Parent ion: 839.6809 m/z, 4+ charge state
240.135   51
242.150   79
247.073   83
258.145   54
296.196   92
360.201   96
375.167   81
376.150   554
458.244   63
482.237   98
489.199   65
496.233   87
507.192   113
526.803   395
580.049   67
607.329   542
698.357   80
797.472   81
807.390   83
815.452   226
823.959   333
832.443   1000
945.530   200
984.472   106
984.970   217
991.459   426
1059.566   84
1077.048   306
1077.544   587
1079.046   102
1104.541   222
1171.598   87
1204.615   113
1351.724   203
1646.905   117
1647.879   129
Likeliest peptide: MDLEKPNYIVPDYMPVVYDKLPQPPTHR [90%]
Monoisotopic mass: 3354.6781 Da; Mass error: +4.9 ppm; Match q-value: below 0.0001; Species: Mus musculus; Residues whose order the peaks leave open: M1-D2, L3-E4, K5-Y8, P11-M14, P15-V17, Y18-K20, P22-Q23, P24-R28
Interpreted peaks:
  240.135 internal EK-H2O
  247.073 b2
  258.145 internal EK
  296.196 internal PVV
  375.167 internal PNY
  376.150 internal PDY
  489.199 b4
  496.233 b8++
  507.192 internal PDYM
  607.329 y5
  815.452 y14-NH3++
  823.959 y14++
  832.443 y7
  945.530 y8
  991.459 b8
  1077.048 y18++
  1077.544 y18++ M+1
  1104.541 b9
  1351.724 y11
  1646.905 y14

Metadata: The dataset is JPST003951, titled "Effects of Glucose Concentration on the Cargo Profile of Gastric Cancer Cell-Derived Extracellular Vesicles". The origin of the sample is Mus musculus. Experimental condition: strain: GAN-KP gastric cancer cells; material: extracellular vesicles from conditioned medium. The peptides result from digestion with trypsin. Instrument for these spectra: Q Exactive.